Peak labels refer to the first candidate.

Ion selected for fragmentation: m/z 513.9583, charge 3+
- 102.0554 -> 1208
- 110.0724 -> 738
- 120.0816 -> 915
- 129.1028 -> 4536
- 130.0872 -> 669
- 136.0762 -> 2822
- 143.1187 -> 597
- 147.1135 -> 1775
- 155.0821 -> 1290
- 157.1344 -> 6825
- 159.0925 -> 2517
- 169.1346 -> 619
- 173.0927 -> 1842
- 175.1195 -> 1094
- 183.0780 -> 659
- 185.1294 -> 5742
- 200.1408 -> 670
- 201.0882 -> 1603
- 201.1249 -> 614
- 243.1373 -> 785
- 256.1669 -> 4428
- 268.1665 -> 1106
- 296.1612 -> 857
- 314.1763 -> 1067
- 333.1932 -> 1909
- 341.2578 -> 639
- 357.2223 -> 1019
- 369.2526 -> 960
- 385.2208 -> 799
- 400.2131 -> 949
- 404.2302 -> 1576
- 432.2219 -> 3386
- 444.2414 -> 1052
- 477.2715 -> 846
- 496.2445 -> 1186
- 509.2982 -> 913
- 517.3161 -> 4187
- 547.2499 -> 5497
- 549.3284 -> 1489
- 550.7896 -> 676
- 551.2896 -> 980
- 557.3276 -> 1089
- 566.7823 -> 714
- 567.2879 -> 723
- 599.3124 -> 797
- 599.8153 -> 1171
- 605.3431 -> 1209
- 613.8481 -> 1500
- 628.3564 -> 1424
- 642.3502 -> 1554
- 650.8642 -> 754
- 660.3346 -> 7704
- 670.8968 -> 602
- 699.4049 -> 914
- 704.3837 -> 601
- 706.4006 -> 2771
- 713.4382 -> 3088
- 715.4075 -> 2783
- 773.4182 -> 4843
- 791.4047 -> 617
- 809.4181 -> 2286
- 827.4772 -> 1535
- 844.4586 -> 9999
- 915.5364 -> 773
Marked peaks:
m/z 147.1135: y1
m/z 333.1932: y2
m/z 404.2302: y3
m/z 517.3161: y4
m/z 713.4382: y6
m/z 357.2223: y6^2
m/z 827.4772: y7
m/z 549.3284: y10^2
m/z 613.8481: y11^2
m/z 201.0882: b2
m/z 314.1763: b3
m/z 129.1028: y1-H2O
m/z 130.0872: y1-NH3
m/z 605.3431: y11-NH3^2
m/z 183.0780: b2-H2O
m/z 296.1612: b3-H2O
m/z 496.2445: b5-H2O
m/z 809.4181: b8-H2O
m/z 102.0554: a1
m/z 173.0927: a2
m/z 385.2208: int. AAKN
m/z 159.0925: W immonium
Top candidate: EAIEAAKNPVLAWK (confidence 99%)
Chemical formula: C71H114N18O20
Precursor mass error: +4.8 ppm
Share of listed intensity explained: 31%
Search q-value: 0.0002
Protein match: nitrate reductase (quinone) (DEACI_1355, A0A8S0WF62)
Residues: 127-140
Species: Acididesulfobacillus acetoxydans
Likely interfering peptide: ALALLDGAER, charge 2, m/z 514.79; its peaks: y1 175.1195, b2 185.1294, b3 256.1669, b4 369.2526, y4 432.2219, y5 547.2499, y6 660.3346, y7 773.4182, y8 844.4586

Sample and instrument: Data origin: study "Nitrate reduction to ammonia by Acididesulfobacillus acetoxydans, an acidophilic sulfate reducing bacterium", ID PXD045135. Sample organism: Acididesulfobacillus acetoxydans. Sample conditions: strain: DSM 29876; material: cells; medium: anoxic basal medium with glycerol and yeast extract; time: mid-exponential phase; treatment: nitrate as electron acceptor (20 mM nitrate). Digestion was done with trypsin. The measurements used Orbitrap Exploris 480 as the mass spectrometer and HCD for fragmentation.